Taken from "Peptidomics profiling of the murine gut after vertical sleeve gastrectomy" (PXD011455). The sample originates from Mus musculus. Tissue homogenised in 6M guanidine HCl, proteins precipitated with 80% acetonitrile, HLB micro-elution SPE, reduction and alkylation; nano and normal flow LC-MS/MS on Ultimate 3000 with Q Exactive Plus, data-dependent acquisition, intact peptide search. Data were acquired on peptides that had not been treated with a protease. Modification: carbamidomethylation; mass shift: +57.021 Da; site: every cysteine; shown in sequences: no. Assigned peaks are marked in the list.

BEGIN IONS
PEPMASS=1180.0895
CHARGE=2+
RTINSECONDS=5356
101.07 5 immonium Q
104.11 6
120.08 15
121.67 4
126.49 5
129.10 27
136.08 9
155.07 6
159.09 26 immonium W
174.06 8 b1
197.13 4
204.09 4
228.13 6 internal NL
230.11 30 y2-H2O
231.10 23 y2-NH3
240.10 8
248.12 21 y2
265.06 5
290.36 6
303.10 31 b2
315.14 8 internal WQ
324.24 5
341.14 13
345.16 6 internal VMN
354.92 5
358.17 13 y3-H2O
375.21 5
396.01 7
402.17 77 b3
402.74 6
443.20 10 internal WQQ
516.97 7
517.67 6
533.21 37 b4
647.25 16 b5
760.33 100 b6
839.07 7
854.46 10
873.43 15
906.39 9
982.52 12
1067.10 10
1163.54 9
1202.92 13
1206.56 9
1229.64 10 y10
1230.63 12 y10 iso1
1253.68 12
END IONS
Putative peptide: (+42.01)-MEVMNLIEQPIKVTEWQQT
Certainty: 99%
Mods: acetylation on the N-terminus | Precursor error: +1.9 ppm | Share of listed intensity explained: 63% | Backbone bonds with an ion: 8 of 18 | Protein match: Junction plakoglobin (Jup, Q02257) | Position in protein: 1-19 | Taxon: Mus musculus